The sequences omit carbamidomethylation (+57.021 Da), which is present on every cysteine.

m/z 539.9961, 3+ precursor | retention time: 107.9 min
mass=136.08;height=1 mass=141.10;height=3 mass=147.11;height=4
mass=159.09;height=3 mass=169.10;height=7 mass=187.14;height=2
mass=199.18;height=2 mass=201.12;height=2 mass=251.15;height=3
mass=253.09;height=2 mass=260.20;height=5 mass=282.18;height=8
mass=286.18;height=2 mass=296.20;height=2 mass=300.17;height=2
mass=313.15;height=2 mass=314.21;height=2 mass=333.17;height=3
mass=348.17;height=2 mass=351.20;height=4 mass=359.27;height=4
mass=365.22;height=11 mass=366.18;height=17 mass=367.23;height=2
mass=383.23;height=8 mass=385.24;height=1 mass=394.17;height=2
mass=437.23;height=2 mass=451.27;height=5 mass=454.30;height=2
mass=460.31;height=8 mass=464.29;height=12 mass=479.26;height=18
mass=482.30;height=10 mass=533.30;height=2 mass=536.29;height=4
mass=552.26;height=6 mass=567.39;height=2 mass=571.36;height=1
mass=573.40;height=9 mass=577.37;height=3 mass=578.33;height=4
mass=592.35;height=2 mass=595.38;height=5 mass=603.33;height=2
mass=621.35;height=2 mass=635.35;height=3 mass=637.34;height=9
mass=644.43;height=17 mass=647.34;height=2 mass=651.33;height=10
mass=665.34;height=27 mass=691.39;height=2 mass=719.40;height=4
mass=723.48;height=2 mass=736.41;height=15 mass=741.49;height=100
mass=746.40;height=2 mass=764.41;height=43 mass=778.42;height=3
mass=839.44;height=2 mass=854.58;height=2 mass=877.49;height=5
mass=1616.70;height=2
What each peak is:
y(1) +K: 147.11
y(2) +L: 260.20
y(3) +V: 359.27
y(4) +T: 460.31
y(5) +L: 573.40
y(6) +A: 644.43
y(7) +P: 741.49
y(8) +L: 854.58
b(3) +IDH: 366.18
b(4) +L: 479.26
b(5) +W: 665.34
b(5)^2+: 333.17
b(6) +V: 764.41
b(7) +L: 877.49
y(6)-17^2+: 314.21
y(7)-18: 723.48
b(3)-18: 348.17
b(6)-18: 746.40
b(11)-18^2+: 621.35
a(2): 201.12
a(4): 451.27
a(5): 637.34
a(6): 736.41
internal-PA-28: 141.10
internal-PA: 169.10
internal-HL: 251.15
internal-DH: 253.09
internal-LPA: 282.18
internal-ALT: 286.18
internal-LW: 300.17
internal-PALT: 383.23
internal-ALTV: 385.24
internal-HLW: 437.23
internal-PALTV: 482.30
internal-DHLW: 552.26
internal-PALTVL: 595.38
Imm-W: 159.09
Peptide candidates:
1. IDHLWVLPALTVLK: 0.99
Calculated monoisotopic mass: 1616.9654 Da
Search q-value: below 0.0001
Residues whose order the peaks leave open: I1-H3

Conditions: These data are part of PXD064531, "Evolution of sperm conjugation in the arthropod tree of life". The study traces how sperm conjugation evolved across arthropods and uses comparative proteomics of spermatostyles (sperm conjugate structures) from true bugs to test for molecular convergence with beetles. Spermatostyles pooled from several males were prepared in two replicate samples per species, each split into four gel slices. Spermatostyles microdissected from seminal vesicles, sperm removed, solubilised in Laemmli buffer, separated by SDS-PAGE into 4 slices, in-gel trypsin digestion; nanoLC C18 90 min gradient on Orbitrap Fusion Lumos, data-dependent top-20 CID MS/MS. Proteins were digested with trypsin. The measurements were made on Orbitrap Fusion Lumos.